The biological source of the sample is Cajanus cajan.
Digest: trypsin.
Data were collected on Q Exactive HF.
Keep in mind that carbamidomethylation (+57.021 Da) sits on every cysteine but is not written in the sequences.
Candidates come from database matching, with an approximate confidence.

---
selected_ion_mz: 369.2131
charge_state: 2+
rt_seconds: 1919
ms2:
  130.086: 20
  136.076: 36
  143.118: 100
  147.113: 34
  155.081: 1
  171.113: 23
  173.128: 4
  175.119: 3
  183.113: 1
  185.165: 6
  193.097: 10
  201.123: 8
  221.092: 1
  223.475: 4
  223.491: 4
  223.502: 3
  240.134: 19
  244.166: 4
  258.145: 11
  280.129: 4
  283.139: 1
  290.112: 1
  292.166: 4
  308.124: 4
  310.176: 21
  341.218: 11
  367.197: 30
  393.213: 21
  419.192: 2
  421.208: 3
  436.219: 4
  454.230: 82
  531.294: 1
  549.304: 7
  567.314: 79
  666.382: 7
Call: AVISGYK
Assignment confidence: 0.99
Modifications: none
Calculated monoisotopic mass: 736.4119 Da
Matched intensity: 89%
Bond coverage: 6 of 6
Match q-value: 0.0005
Organism: Cajanus cajan
Measured neutral mass: 736.412 Da
Order not shown by the fragments: none
Fragment assignments: a2 (143.118), y4 (454.230), y5 (567.314), imm Y (136.076), y1 (147.113), y3 (367.197), b2 (171.113), y2 (310.176), y1-NH3 (130.086), int. ISG-H2O (240.134), int. ISG (258.145), int. GY-CO (193.097), int. IS (201.123), y6 (666.382), y5-H2O (549.304), y2-H2O (292.166), int. IS-CO (173.128), int. SGY (308.124), y4-H2O (436.219), int. ISGY (421.208), int. IS-H2O (183.113), int. SGY-H2O (290.112), int. GY (221.092)